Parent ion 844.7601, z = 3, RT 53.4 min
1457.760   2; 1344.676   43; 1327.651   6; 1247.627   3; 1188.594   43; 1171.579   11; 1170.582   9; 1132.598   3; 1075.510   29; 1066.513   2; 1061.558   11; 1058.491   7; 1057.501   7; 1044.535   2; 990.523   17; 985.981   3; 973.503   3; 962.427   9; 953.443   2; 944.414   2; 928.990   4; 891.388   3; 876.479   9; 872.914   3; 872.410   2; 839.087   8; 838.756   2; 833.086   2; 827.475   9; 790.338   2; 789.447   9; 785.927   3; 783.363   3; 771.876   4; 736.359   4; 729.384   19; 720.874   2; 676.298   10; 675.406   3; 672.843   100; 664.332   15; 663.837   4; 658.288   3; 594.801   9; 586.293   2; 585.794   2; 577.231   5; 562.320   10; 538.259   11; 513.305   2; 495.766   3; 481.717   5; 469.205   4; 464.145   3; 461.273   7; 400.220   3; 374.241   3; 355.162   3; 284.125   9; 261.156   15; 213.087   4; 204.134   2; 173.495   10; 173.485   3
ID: GDSGM[Oxidation]LVNTALLPDAANSNITSIGGK, probability 99%
Mass error: +1.9 ppm
Cleavages seen: 20 of 25
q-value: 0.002
Specificity: one end was not made by the enzyme
Order taken from the database: G1-M5, G25-K26
Matched peaks: 672.843 -> y14²⁺, 1188.594 -> b12, 1344.676 -> y14, 1075.510 -> b11, 729.384 -> y15²⁺, 990.523 -> y10, 261.156 -> y3, 664.332 -> y14-NH3²⁺, 1171.579 -> b12-H2O+i, 1061.558 -> y11, 676.298 -> b7, 562.320 -> y6, 284.125 -> int(PDA), 1170.582 -> b12-H2O, 876.479 -> y9, 789.447 -> y8, 962.427 -> b10, 839.087 -> precursor-NH3³⁺, 1058.491 -> b11-NH3, 1057.501 -> b11-H2O, 461.273 -> y5, 1327.651 -> y14-NH3, 577.231 -> b6, 928.990 -> y19²⁺, 663.837 -> y14-H2O²⁺, 213.087 -> int(PD), 469.205 -> int(PDAAN), 1247.627 -> y13, 355.162 -> int(PDAA), 973.503 -> y10-NH3, 675.406 -> y7, 891.388 -> b9, 374.241 -> y4, 1132.598 -> y12, 495.766 -> y10²⁺, 658.288 -> b7-H2O, 785.927 -> y16²⁺, 464.145 -> b5, 400.220 -> int(NTAL), 720.874 -> y15-NH3²⁺, 838.756 -> precursor-H2O³⁺, 944.414 -> b10-H2O, 204.134 -> y2, 790.338 -> b8, 1044.535 -> y11-NH3, 1457.760 -> y15

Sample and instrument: Peptides were produced with trypsin as the protease. Mass spectrometer: Orbitrap Fusion. Fragmentation method: HCD.